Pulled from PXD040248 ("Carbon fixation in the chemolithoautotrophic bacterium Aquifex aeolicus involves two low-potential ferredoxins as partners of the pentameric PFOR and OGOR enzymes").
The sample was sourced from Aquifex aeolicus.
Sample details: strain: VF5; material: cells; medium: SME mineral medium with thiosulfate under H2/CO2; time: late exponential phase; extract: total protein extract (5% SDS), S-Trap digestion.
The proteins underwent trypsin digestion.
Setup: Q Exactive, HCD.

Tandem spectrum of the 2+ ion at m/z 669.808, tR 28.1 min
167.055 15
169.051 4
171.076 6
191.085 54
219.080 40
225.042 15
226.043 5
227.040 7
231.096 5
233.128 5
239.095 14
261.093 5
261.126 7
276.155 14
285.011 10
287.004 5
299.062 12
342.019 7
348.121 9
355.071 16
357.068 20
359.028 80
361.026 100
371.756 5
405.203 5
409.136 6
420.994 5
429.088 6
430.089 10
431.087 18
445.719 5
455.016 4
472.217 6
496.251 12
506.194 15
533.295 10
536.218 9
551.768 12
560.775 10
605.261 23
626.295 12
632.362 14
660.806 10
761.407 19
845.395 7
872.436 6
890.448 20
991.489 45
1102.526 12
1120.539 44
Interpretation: SMETEEVKEEK (99%)
Modifications: none
Matched intensity: 44%
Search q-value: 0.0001
Source protein: Uncharacterized protein aq_1873 (aq_1873, O67720)
Protein positions: 272-282
Species: Aquifex aeolicus
Precursor neutral mass: 1337.601 Da
Residues the ladder does not order: E10-K11
Fragment assignments:
191.085: a2
991.489: y8
1120.539: y9
219.080: b2
890.448: y7
761.407: y6
632.362: y5
276.155: y2
551.768: y9-H2O++
496.251: y8++
1102.526: y9-H2O
626.295: y10++
533.295: y4
660.806: precursor-H2O++
560.775: y9++
348.121: b3
872.436: y7-H2O
405.203: y3
445.719: y7++
231.096: ET internal